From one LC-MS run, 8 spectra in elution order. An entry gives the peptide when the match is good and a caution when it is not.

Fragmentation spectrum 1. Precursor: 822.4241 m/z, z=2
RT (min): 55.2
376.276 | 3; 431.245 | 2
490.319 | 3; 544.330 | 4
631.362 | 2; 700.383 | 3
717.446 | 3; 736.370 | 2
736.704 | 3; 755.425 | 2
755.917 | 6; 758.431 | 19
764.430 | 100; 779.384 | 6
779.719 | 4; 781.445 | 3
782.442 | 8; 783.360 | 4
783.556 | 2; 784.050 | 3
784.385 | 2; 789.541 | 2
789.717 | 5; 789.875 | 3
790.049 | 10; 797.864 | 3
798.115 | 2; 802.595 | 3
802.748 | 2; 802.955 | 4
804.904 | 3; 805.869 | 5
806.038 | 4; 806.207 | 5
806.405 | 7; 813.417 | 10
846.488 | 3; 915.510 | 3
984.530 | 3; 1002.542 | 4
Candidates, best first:
  [TMT6plex]-NSISS[Phospho]ENLNK[TMT6plex]: 98%
Ion assignments:
y1 376.276
y2 490.319
y4 717.446
y5 846.488
b2 431.245
b3 544.330
b4 631.362
y6-H3PO4 915.510
y7-H3PO4 1002.542
b5-H3PO4 700.383
precursor-H2O++ 813.417

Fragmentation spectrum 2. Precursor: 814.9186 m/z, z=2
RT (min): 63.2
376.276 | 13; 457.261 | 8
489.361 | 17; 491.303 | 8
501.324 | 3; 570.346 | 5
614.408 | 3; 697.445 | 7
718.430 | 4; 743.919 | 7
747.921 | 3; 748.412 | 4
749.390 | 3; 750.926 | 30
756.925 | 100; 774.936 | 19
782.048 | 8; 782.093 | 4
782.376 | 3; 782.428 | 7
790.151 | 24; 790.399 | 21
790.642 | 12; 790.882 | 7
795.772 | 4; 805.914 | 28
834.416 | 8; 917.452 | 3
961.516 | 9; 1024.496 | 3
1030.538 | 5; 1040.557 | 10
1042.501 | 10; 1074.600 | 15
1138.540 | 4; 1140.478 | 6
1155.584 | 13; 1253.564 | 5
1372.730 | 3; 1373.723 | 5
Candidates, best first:
  [TMT6plex]-GST[Phospho]LGGENDLK[TMT6plex]: 55%
  [TMT6plex]-GS[Phospho]TLGGENDLK[TMT6plex]: 45%
Ion assignments for the first candidate:
y1 376.276
y2 489.361
y4 718.430
y7 961.516
y8 1074.600
b9 1140.478
b10 1253.564
b3-H3PO4 457.261
b4-H3PO4 570.346
b9-H3PO4 1042.501
b10-H3PO4 1155.584
precursor-H2O++ 805.914
Further peaks fit a co-eluting peptide: [TMT6plex]-GTILT[Phospho]NNDDK[TMT6plex] [z=2] - y2 491.303, b3 501.324, b4 614.408, y5 834.416, b8 1138.540

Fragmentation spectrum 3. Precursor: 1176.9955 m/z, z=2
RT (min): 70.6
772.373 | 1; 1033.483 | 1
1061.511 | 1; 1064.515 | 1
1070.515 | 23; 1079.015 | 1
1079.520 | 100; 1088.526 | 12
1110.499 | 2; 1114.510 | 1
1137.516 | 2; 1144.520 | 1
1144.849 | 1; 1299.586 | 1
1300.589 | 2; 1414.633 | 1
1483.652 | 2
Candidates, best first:
  [TMT6plex]-YSYENFHENS[Phospho]S[Phospho]TEK[TMT6plex]: 30%
  [TMT6plex]-YSYENFHENS[Phospho]ST[Phospho]EK[TMT6plex]: 15%
  [TMT6plex]-YSYENFHENSS[Phospho]T[Phospho]EK[TMT6plex]: 15%
Ion assignments for the first candidate:
b4 772.373
b6 1033.483
b8 1299.586
y10-H3PO4 1483.652
b8 13C 1300.589

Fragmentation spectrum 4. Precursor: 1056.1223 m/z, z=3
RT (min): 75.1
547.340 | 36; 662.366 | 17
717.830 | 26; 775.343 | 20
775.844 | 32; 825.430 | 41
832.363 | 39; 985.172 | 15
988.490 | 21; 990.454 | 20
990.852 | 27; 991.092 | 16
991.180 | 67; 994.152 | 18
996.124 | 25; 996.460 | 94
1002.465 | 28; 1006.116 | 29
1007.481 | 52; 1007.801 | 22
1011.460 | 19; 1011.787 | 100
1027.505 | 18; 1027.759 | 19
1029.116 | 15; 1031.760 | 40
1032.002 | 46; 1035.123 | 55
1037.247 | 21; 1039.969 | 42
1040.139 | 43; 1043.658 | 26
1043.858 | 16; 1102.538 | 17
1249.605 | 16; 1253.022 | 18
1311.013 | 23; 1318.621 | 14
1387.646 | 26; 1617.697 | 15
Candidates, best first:
  [TMT6plex]-NYM[Oxidation]IEHTANDDNSS[Phospho]FNYYDNGK[TMT6plex]: 75%
  [TMT6plex]-NYM[Oxidation]IEHTANDDNS[Phospho]SFNYYDNGK[TMT6plex]: 15%
Ion assignments for the first candidate:
y3 547.340
y4 662.366
y5 825.430
y6 988.490
y7 1102.538
y8 1249.605
b10++ 717.830
b11++ 775.343
b12++ 832.363
y9-H3PO4 1318.621
b11++ 13C 775.844

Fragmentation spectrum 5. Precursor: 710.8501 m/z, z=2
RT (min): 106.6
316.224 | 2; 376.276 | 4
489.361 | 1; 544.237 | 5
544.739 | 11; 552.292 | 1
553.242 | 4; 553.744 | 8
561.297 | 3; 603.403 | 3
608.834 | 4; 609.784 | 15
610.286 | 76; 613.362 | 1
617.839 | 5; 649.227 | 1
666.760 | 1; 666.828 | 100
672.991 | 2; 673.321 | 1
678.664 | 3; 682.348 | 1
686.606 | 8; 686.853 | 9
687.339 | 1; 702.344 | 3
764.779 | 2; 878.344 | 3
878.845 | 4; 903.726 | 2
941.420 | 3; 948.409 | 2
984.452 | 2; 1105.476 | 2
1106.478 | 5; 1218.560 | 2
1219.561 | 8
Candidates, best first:
  [TMT6plex]-YQSS[Phospho]TASALIA: 20%
  [TMT6plex]-YQS[Phospho]STASALIA: 15%
  [TMT6plex]-YQSSTAS[Phospho]ALIA: 15%
  [TMT6plex]-YQSST[Phospho]ASALIA: 10%
Ion assignments for the first candidate:
y3 316.224
b8 1105.476
b9 1218.560
precursor-NH3++ 702.344

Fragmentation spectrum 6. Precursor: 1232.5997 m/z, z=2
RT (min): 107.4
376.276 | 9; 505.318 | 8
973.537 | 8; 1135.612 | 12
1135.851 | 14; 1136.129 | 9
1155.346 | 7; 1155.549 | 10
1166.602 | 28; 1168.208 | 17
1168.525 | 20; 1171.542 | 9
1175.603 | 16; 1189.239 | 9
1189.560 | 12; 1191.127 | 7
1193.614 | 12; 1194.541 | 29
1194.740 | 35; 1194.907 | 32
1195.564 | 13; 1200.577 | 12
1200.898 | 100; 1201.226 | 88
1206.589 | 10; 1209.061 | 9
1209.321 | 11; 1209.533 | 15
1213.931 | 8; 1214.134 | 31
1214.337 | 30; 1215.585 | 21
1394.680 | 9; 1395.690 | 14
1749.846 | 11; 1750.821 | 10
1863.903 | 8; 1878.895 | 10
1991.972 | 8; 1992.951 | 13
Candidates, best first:
  [TMT6plex]-FLES[Phospho]NGLSTSNEEEIEK[TMT6plex]: 85%
Ion assignments:
y1 376.276
y2 505.318
y8 1206.589
y10 1394.680
y8-NH3 1189.560
y10 13C 1395.690

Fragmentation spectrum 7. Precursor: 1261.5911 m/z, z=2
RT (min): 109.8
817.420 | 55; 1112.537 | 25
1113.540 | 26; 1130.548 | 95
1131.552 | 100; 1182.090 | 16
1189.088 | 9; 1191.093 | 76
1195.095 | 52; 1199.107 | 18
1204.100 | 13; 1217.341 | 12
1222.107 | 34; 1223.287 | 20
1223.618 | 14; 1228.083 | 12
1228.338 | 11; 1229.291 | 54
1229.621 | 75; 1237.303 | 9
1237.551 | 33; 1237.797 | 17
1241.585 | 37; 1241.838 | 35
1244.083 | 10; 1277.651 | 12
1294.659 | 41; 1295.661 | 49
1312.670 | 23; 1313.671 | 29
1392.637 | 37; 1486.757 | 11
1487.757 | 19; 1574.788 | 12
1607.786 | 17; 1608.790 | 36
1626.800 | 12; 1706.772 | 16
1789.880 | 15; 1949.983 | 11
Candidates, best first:
  [TMT6plex]-ASHENTS[Phospho]GSLVPTDVLEWDR: 25%
  [TMT6plex]-AS[Phospho]HENTSGSLVPTDVLEWDR: 25%
  [TMT6plex]-ASHENT[Phospho]SGSLVPTDVLEWDR: 5%
Ion assignments for the first candidate:
y6 817.420
y9 1130.548
y10 1229.621
y13 1486.757
b11 1392.637
y9-H2O 1112.537
b11-H3PO4 1294.659
b14-H3PO4 1607.786
y9-H2O 13C 1113.540
y9 13C 1131.552
b11-H3PO4 13C 1295.661
y13 13C 1487.757

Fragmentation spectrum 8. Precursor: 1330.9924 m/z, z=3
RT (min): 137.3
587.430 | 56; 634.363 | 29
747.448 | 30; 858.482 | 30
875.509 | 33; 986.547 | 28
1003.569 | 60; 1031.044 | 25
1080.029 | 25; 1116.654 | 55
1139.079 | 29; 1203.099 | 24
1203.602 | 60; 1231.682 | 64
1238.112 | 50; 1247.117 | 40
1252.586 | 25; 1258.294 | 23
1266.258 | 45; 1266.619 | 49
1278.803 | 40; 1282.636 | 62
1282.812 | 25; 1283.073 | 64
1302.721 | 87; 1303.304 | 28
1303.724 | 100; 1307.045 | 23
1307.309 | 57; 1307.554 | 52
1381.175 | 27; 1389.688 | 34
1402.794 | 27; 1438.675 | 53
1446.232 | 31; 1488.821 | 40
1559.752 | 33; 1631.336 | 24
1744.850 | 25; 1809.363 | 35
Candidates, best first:
  [TMT6plex]-K[TMT6plex]PLSIEESFENSEES[Phospho]EESVADIQQLEEK[TMT6plex]: 25%
  [TMT6plex]-K[TMT6plex]PLSIEESFENS[Phospho]EESEESVADIQQLEEK[TMT6plex]: 20%
  [TMT6plex]-K[TMT6plex]PLS[Phospho]IEESFENSEESEESVADIQQLEEK[TMT6plex]: 20%
  [TMT6plex]-K[TMT6plex]PLSIEES[Phospho]FENSEESEESVADIQQLEEK[TMT6plex]: 20%
Ion assignments for the first candidate:
y3 634.363
y4 747.448
y5 875.509
y6 1003.569
y7 1116.654
y8 1231.682
y9 1302.721
y11 1488.821
b1 587.430
y5-NH3 858.482
y6-NH3 986.547
b17-H3PO4++ 1203.099
b17-H3PO4++ 13C 1203.602
y9 13C 1303.724

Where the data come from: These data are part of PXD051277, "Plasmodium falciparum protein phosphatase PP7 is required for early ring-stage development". Taxonomy: Plasmodium falciparum 3D7. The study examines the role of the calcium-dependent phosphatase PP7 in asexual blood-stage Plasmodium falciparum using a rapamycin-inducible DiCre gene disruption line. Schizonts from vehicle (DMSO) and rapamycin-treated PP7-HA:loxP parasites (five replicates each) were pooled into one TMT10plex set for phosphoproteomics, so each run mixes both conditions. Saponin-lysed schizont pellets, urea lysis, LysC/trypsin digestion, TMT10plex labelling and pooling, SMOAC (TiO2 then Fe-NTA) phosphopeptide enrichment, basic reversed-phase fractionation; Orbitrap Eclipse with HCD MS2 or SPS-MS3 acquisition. Sample details: strain: 3D7 DiCre PP7-HA:loxP; material: schizonts (saponin-lysed parasite pellet); medium: RPMI 1640 with Albumax II in human erythrocytes; extract: SMOAC phosphopeptide enrichment, basic reversed-phase fractionation; tmt channels: vehicle (DMSO) vs rapamycin-induced PP7 disruption, 5 each; fraction: fraction 4. Protein digestion was performed with trypsin. The peptide ions were fragmented by CID; the mass spectrometer was Orbitrap Eclipse.